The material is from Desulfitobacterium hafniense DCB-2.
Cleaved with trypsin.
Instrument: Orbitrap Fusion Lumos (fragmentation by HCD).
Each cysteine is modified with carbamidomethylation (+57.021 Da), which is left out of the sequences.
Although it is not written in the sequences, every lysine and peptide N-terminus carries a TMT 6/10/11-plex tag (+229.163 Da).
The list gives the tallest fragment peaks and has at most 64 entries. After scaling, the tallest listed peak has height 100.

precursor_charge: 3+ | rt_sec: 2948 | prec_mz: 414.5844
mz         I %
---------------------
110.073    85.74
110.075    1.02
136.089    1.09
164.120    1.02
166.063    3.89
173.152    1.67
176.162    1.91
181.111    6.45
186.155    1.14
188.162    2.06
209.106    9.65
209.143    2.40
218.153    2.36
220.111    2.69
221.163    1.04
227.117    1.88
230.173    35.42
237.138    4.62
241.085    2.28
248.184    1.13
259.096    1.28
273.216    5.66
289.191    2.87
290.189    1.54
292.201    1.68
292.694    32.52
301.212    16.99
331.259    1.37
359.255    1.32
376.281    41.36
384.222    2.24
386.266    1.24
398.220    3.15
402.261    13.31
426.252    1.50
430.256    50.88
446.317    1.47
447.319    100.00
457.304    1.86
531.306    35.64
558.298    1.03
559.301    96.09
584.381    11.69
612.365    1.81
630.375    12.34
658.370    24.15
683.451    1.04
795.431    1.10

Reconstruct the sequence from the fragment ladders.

The precursor sits at m/z 414.5844 with charge 3+, so the neutral mass is 1240.731 Da.

For the y series, read from the C-terminus and start from water plus a proton (19.018):
y1 376.281: +357.263 = K(+229.16)
y2 447.319: +71.038 = A
y3 584.381: +137.062 = H
y4 683.451: +99.070 = V
Going from the last y ion to the whole peptide (MH+): 558.29 = unidentified residues

b fragments, read from the N-terminus, starting with one proton (1.007):
b1 301.212: +300.205 = A with the terminal +229.16
b2 430.256: +129.044 = E
b3 559.301: +129.045 = E
b4 658.370: +99.069 = V
b5 795.431: +137.061 = H
From the last b ion up to MH+ less water: 428.30 = possibly A + K(+229.16) (order not shown)

The matching peptide is AEEVHAK; 1240.718 Da is its calculated mass.

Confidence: confident
Marked peaks: 110.073 is imm(H), 181.111 is internal HA-CO, 209.106 is internal HA, 209.143 is internal VH-CO, 230.173 is whole tag, 237.138 is internal VH, 241.085 is internal EE-H2O, 259.096 is internal EE, 273.216 is a1, 292.694 is y3^2, 301.212 is b1, 359.255 is y1-NH3, 376.281 is y1, 398.220 is b5^2, 402.261 is a2, 430.256 is b2, 447.319 is y2, 531.306 is a3, 559.301 is b3, 584.381 is y3, 630.375 is a4, 658.370 is b4, 683.451 is y4, 795.431 is b5